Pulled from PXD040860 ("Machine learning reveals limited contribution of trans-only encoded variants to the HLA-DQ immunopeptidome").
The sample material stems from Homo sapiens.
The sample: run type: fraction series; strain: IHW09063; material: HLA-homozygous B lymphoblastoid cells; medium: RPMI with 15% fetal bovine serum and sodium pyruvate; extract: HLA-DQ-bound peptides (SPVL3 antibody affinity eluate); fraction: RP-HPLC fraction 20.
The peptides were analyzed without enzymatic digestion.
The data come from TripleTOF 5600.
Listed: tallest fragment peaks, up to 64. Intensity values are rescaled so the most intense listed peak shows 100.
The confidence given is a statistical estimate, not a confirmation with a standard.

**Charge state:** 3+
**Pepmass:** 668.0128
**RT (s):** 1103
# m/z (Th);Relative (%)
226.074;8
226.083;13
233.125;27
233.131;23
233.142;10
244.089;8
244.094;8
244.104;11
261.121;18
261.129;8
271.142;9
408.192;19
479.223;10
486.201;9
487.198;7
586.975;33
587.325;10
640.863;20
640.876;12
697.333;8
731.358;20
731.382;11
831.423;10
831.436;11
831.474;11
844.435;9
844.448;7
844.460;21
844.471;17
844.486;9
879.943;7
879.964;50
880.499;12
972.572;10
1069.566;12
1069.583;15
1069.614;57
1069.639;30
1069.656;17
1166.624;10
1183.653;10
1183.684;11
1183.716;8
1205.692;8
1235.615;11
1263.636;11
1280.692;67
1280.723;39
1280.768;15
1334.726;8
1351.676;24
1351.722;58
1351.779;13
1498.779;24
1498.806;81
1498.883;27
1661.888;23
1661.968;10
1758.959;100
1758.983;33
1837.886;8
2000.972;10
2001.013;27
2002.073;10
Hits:
* ENPYFAPNPKIIRQEEG (prob. 99%)
Mods: none
Theoretical neutral mass: 2000.9956 Da
Precursor error: +10.5 ppm
Bond coverage: 10 of 16
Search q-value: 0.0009
Organism: Homo sapiens
Identified fragments: 731.358 y6+, 844.448 y7+, 972.572 y8+, 1069.614 y9+, 1183.653 y10+, 1280.692 y11+, 640.863 y11++, 1351.722 y12+, 1498.806 y13+, 1661.888 y14+, 831.436 y14++, 1758.959 y15+, 879.964 y15++, 586.975 y15+++, 244.094 b2+, 1166.624 y10-NH3+, 1263.636 y11-NH3+, 1334.726 y12-NH3+, 226.083 b2-H2O+, 486.201 b4-H2O+, 487.198 b4-NH3+, 233.131 internal PY-CO, 261.121 internal PY, 408.192 internal PYF